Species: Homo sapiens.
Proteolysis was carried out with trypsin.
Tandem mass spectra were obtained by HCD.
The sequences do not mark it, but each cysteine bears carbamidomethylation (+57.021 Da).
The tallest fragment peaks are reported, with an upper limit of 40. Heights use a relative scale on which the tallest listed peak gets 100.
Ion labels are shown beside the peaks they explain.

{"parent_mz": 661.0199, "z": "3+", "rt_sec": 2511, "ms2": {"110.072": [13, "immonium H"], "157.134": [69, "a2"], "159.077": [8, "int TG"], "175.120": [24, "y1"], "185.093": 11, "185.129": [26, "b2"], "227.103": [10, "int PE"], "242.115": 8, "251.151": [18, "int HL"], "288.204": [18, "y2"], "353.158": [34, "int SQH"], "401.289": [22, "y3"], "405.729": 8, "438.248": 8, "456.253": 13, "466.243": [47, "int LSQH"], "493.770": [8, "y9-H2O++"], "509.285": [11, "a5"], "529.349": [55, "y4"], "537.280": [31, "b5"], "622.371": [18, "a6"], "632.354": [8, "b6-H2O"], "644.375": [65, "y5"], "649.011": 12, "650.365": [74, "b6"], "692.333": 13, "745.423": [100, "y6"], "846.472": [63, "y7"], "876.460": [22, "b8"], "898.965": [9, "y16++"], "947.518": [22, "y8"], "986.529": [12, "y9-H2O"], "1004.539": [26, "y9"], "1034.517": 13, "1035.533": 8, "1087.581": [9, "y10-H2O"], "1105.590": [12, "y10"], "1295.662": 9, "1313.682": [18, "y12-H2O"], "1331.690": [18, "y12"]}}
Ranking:
1. ALSQHLPETGTTTDQLLR - 0.99
Modifications: none
Formula: C84H141N25O30
Calculated mass: 1980.0276 Da
Error: +5.2 ppm
Explained intensity: 89%
Protein match: KN motif and ankyrin repeat domain-containing protein 4 (KANK4, Q5T7N3)
Location: 757-774
Taxon: Homo sapiens
Precursor neutral mass: 1980.038 Da
Residues whose order the peaks leave open: A1-L2, S3-H5, P7-E8